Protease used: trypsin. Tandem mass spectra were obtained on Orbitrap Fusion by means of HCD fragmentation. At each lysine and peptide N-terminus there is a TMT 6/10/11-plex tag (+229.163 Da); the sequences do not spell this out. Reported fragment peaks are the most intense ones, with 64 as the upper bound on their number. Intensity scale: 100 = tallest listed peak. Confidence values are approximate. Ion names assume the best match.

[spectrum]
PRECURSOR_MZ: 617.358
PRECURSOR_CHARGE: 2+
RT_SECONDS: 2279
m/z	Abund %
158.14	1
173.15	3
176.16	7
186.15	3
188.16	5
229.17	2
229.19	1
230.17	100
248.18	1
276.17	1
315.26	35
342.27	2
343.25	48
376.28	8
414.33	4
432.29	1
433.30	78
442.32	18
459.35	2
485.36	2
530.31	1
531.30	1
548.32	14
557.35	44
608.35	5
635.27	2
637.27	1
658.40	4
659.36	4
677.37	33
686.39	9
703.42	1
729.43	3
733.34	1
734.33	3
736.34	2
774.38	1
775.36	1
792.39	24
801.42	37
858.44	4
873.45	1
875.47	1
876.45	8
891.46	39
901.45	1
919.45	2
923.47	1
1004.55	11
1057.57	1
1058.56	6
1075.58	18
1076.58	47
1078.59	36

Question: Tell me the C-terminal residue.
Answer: Lysine (K).

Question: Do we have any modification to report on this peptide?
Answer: None.

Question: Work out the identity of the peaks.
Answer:
376.28 → y(1) +K
433.30 → y(2) +G
548.32 → y(3) +D
677.37 → y(4) +E
792.39 → y(5) +D
891.46 → y(6) +V
343.25 → b(1) +I
442.32 → b(2) +V
557.35 → b(3) +D
686.39 → b(4) +E
801.42 → b(5) +D
858.44 → b(6) +G
530.31 → y(3)-H2O
531.30 → y(3)-NH3
659.36 → y(4)-H2O
774.38 → y(5)-H2O
775.36 → y(5)-NH3
873.45 → y(6)-H2O
315.26 → a(1)
414.33 → a(2)
658.40 → a(4)
608.35 → prec-H2O²⁺
230.17 → cleaved tag

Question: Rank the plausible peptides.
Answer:
* IVDEDGK (prob. 0.99)

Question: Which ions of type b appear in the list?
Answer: b1, b2, b3, b4, b5 and b6.

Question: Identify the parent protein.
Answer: MIP06114p (CG8834-RA, C1C3H7), residues 378 to 384 (not unique: other genes encoding it, 1).